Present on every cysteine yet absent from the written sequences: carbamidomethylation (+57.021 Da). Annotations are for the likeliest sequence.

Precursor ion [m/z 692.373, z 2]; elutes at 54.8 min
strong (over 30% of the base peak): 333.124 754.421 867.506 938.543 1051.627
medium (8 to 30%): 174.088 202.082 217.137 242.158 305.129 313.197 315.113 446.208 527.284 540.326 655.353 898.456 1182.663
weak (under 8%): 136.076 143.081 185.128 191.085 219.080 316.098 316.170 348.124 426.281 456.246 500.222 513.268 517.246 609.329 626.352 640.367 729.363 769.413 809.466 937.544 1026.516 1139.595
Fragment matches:
  242.158 y2 +SK[+8.0142]
  313.197 y3 +A
  426.281 y4 +L
  540.326 y5 +N
  655.353 y6 +D
  754.421 y7 +V
  867.506 y8 +L
  938.543 y9 +A
  1051.627 y10 +I
  1182.663 y11 +M
  202.082 b2 +NS
  333.124 b3 +M
  446.208 b4 +I
  517.246 b5 +A
  626.352 y12-H2O++
  315.113 b3-H2O
  316.098 b3-NH3
  500.222 b5-NH3
  174.088 a2
  305.129 a3
  185.128 internal IA
  191.085 internal SM-CO
  219.080 internal SM
  316.170 internal MIA
Leading candidate: NSMIALVDNLASK[+8.0142], very strong, 99%
Elemental formula: C52[13C]6H102N14[15N]2O20S
Calculated mass: 1382.7319 Da
Bond coverage: 10 of 12
Protein: Unconventional myosin-Id (MYO1D, O94832)
Organism: Homo sapiens
Measured neutral mass: 1382.731 Da
Order not shown by the fragments: N1-S2, S12-K13

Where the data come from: The origin of the sample is Homo sapiens. The peptides result from digestion with trypsin. Mass spectrometer Orbitrap Fusion Lumos, fragmentation HCD.